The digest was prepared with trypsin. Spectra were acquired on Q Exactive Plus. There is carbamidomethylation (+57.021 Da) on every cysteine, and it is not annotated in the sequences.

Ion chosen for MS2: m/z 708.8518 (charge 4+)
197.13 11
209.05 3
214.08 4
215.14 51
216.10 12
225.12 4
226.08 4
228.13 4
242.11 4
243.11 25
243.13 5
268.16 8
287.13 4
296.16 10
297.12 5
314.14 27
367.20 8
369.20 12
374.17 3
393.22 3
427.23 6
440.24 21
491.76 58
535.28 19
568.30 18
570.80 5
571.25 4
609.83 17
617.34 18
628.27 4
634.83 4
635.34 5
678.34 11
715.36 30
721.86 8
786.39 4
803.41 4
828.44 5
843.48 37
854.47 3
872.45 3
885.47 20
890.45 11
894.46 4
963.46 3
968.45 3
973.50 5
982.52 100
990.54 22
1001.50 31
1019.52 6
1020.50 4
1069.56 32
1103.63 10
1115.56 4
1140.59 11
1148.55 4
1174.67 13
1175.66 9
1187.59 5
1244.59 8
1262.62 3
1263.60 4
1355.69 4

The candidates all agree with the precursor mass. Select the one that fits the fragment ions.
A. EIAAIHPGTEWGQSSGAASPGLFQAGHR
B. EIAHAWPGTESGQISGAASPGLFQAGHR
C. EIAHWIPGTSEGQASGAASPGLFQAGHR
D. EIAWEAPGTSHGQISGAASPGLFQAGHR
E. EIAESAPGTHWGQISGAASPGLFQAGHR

It is A, EIAAIHPGTEWGQSSGAASPGLFQAGHR. A count of matched b and y ions gives 19 for A, 17 for B, 16 for C, 16 for D and 16 for E.

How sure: very strong
Assigned peaks: 369.20 y3; 440.24 y4; 568.30 y5; 715.36 y6; 828.44 y7; 885.47 y8; 982.52 y9; 491.76 y9(2+); 1069.56 y10; 535.28 y10(2+); 1140.59 y11; 570.80 y11(2+); 634.83 y13(2+); 1355.69 y14; 678.34 y14(2+); 721.86 y15(2+); 243.13 b2; 1019.52 b10; 1262.62 b12; 225.12 b2-H2O; 296.16 b3-H2O; 367.20 b4-H2O; 617.34 b6-H2O; 872.45 b9-H2O; 1001.50 b10-H2O; 1187.59 b11-H2O; 215.14 a2; 216.10 internal QS; 242.11 internal SPG; 268.16 internal PGL; 287.13 internal SGAA; 393.22 internal AAIH; 571.25 internal PGTEW; 628.27 internal PGTEWG; 635.34 y13(2+) M+1